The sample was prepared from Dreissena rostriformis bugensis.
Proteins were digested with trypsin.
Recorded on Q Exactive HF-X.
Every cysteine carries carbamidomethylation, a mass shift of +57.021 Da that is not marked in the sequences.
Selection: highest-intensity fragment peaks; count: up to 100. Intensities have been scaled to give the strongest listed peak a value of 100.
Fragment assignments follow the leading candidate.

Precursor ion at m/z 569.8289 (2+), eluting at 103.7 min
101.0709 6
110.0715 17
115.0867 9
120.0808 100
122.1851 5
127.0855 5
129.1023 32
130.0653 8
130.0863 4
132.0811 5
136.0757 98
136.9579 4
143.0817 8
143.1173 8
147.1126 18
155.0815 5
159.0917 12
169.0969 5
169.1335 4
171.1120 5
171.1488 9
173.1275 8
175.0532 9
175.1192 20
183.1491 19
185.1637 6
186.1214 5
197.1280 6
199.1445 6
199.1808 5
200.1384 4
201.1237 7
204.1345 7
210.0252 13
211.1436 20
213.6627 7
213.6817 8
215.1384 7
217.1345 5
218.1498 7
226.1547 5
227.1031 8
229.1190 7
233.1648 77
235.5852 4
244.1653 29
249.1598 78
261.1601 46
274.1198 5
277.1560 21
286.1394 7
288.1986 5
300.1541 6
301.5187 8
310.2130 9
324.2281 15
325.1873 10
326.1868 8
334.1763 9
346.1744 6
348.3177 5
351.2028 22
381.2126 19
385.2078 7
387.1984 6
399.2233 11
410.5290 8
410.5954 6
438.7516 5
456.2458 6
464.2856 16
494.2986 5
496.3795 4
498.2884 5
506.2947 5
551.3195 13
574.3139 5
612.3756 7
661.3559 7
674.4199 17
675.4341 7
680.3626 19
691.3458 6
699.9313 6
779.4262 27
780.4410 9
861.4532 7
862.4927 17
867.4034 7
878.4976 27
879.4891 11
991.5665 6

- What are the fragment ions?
  147.11 y1+
218.15 y2+
381.21 y3+
494.30 y4+
551.32 y5+
680.36 y6+
779.43 y7+
878.50 y8+
261.16 b2+
129.10 y1-H2O+
130.09 y1-NH3+
200.14 y2-H2O+
201.12 y2-NH3+
233.16 a2+
286.14 VEG internal
300.15 EGL internal
334.18 GLY internal
385.21 VVEG internal
399.22 VEGL internal
120.08 immonium F
136.08 immonium Y

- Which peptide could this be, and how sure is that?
  - FLVVEGLYAK | high, 99%